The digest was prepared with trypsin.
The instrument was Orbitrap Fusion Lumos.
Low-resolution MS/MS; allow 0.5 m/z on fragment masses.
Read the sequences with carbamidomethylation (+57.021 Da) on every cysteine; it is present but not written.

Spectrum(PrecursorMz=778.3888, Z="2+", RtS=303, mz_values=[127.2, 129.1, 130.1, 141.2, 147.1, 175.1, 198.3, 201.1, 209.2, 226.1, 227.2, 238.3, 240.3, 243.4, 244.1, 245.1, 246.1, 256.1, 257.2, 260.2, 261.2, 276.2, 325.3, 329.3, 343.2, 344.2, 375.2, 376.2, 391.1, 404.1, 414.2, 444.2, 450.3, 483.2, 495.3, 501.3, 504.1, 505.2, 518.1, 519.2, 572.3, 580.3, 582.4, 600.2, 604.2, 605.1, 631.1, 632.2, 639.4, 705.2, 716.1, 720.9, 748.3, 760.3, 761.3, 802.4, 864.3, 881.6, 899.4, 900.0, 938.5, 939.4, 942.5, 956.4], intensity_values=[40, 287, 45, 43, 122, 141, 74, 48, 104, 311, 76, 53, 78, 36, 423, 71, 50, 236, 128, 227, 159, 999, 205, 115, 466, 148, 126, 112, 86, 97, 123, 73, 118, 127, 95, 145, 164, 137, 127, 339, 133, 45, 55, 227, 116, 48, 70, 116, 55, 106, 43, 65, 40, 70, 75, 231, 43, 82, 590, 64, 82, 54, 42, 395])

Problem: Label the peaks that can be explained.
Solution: 175.1: y1 +R; 276.2: y2 +T; 391.1: y3 +D; 705.2: y6 +ANE; 802.4: y7 +P; 899.4: y8 +P; 450.3: y8++; 956.4: y9 +G; 720.9: y14++; 244.1: b2 +DK; 343.2: b3 +V; 444.2: b4 +T; 501.3: b5 +G; 600.2: b6 +V; 329.3: b7++ +G; 226.1: b2-H2O; 325.3: b3-H2O; 483.2: b5-H2O; 582.4: b6-H2O; 639.4: b7-H2O; 572.3: a6; 519.2: b11++ or y10-H2O++

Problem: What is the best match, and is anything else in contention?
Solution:
#1 DKVTGVGPPANEDTR - 99%

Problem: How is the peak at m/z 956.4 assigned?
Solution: The ion y9 gives the peak at m/z 956.4; it corresponds to the last 9 residues (GPPANEDTR), charge 1+.

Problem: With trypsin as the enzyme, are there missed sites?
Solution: The count is 1, after K2.

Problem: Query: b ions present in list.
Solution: b2, b3, b4, b5, b6 and b7.

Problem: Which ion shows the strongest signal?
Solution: m/z 276.2 is identified as y2, representing the last 2 residues (TR), charge 1+.